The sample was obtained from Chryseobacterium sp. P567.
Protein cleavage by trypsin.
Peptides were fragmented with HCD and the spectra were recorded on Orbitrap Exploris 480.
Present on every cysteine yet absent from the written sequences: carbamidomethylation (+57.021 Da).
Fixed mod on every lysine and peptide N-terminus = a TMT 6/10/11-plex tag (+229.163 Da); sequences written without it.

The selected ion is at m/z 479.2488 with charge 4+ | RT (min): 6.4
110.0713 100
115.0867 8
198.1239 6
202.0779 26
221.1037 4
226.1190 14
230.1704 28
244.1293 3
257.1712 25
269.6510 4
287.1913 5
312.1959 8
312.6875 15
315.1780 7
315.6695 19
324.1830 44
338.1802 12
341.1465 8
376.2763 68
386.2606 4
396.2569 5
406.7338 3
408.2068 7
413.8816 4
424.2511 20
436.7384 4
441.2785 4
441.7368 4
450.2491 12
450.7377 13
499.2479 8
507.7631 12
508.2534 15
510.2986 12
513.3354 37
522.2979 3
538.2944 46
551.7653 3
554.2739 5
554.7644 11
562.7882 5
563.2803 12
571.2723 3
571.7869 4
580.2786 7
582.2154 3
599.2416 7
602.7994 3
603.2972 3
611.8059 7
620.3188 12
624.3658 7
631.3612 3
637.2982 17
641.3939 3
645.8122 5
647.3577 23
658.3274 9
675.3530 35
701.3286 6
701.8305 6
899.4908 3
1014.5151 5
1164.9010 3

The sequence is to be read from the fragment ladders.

With m/z 479.2488 and charge 4+, the precursor has a neutral mass of 1912.966 Da.

y series | from C-terminus | start H2O + H+ (19.018):
y1 376.2763: +357.2585 = K(+229.16)
y2 513.3354: +137.0591 = H
y3 641.3939: +128.0585 = Q
y 899.4908: +258.0969 = perhaps E + E
y 1014.5151: +115.0243 = perhaps D
From the last y ion to the intact peptide (MH+): 899.46 = residues left unassigned

Series: b; read from: N-terminus; start: a proton (1.007):
b1 287.1913: +286.1840 = G with the terminal +229.16
b2 424.2511: +137.0598 = H
b3 538.2944: +114.0433 = N
b4 675.3530: +137.0586 = H

The complement of y 1014.5151 lies 225.11 from b 675.3530: a gap, perhaps P + Q

These steps get as far as GHNH{225.11}{115.0243}{258.0969}QHK, leaving the gaps open.

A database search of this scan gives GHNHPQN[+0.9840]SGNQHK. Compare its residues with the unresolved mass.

Gap 225.11 -> PQ (225.111)
Gap 115.0243 -> N[+0.9840] (115.027)
Gap 258.0969 -> SGN (258.096)
Peptide mass: 1912.966 Da (calculated).

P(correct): 99%
Fragment annotation: 110.0713: H immonium, 198.1239: internal PQ-CO, 226.1190: internal PQ, 230.1704: tag ion, 257.1712: y(2) 2+, 269.6510: b(3) 2+, 287.1913: b(1), 312.6875: y(3)-NH3 2+, 338.1802: b(4) 2+, 341.1465: internal PQN[+0.9840], 376.2763: y(1), 396.2569: a(2), 406.7338: y(5) 2+, 413.8816: y(9) 3+, 424.2511: b(2), 450.2491: y(6) 2+, 450.7377: b(6) 2+, 499.2479: b(7)-H2O 2+, 507.7631: y(7) 2+, 508.2534: b(7) 2+, 510.2986: a(3), 513.3354: y(2), 538.2944: b(3), 551.7653: b(8) 2+, 562.7882: y(8)-H2O 2+, 563.2803: y(8)-NH3 2+, 571.2723: b(9)-H2O 2+, 571.7869: y(8) 2+, 580.2786: b(9) 2+, 599.2416: internal PQN[+0.9840]SGN, 611.8059: y(9)-NH3 2+, 620.3188: y(9) 2+, 624.3658: y(3)-NH3, 637.2982: b(10) 2+, 641.3939: y(3), 647.3577: a(4), 658.3274: b(4)-NH3, 675.3530: b(4), 701.3286: b(11) 2+, 701.8305: b(11) 2+ isotope, 899.4908: y(6), 1014.5151: y(7)